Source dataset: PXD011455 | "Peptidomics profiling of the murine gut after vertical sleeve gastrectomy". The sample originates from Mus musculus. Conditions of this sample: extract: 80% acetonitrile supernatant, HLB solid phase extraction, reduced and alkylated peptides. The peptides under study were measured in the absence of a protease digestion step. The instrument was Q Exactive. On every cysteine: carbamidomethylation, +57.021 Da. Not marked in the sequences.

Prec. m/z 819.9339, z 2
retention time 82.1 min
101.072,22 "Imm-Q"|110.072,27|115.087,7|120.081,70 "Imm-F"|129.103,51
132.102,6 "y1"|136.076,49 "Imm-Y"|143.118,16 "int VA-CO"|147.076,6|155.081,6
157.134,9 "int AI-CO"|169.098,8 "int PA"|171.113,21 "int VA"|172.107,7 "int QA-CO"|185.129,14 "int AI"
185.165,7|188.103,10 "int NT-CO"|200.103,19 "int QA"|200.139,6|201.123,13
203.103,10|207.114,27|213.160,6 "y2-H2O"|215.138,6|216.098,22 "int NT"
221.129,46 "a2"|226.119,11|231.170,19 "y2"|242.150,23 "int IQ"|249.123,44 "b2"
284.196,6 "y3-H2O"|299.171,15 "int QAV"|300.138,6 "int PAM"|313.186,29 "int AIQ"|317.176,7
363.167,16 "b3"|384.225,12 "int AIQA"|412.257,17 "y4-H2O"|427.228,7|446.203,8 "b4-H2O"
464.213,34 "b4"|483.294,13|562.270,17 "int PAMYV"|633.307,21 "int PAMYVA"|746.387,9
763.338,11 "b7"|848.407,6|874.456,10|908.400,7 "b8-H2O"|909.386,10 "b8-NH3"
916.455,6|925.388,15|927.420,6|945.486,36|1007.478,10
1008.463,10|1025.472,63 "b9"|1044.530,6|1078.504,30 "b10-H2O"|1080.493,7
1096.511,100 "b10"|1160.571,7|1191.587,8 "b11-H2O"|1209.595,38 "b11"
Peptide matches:
#1 TFNTPAMYVAIQAVL (confidence 0.99)
PTMs: none | Chemical formula: C76H119N17O21S | Precursor error: +2.8 ppm | Matched intensity: 72% | Backbone bonds with an ion: 9 of 14 | Observed mass: 1637.853 Da